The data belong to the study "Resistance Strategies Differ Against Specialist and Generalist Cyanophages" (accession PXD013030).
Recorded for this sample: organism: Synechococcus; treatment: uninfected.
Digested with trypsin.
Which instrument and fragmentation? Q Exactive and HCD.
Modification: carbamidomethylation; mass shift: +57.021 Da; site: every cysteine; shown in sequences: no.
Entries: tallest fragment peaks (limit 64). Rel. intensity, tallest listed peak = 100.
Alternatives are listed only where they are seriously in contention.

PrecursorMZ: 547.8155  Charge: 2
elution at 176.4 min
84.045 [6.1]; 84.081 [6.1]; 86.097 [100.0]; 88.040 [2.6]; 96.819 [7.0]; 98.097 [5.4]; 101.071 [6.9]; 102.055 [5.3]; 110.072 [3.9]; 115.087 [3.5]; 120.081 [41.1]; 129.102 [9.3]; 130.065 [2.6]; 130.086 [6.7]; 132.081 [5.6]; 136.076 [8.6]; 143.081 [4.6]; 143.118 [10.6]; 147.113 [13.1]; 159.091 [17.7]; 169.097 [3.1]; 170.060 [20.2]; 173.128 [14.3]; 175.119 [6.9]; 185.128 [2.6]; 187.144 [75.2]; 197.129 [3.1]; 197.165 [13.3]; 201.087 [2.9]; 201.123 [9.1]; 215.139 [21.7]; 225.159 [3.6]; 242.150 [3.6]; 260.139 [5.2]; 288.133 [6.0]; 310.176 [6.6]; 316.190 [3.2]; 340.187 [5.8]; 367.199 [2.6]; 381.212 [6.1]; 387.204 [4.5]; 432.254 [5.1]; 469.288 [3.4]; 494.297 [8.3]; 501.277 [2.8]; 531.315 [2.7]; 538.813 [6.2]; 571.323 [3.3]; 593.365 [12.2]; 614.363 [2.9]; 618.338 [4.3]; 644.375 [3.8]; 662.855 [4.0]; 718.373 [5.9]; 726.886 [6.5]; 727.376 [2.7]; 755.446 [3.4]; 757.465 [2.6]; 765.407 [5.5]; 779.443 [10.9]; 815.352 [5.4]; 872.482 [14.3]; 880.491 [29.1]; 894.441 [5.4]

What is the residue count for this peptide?
Its length is 9 residues.

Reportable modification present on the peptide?
No modification to report.

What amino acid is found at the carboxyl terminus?
K, lysine.

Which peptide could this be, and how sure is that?
TLTWVLAYK (almost certain, 99%)

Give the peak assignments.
{"y(1)": 147.113, "y(2)": 310.176, "y(3)": 381.212, "y(4)": 494.297, "y(5)": 593.365, "y(6)": 779.443, "y(7)": 880.491, "b(2)": 215.139, "b(3)": 316.190, "y(1)-H2O": 129.102, "y(1)-NH3": 130.086, "b(2)-H2O": 197.129, "a(2)": 187.144, "parent-H2O 2+": 538.813, "int LA": 185.128, "int TW-CO": 260.139, "int TW": 288.133, "int TWV": 387.204, "immonium K-NH3": 84.081, "immonium L/I": 86.097, "immonium Y": 136.076, "immonium W": 159.091}

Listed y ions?
y1, y2, y3, y4, y5, y6 and y7.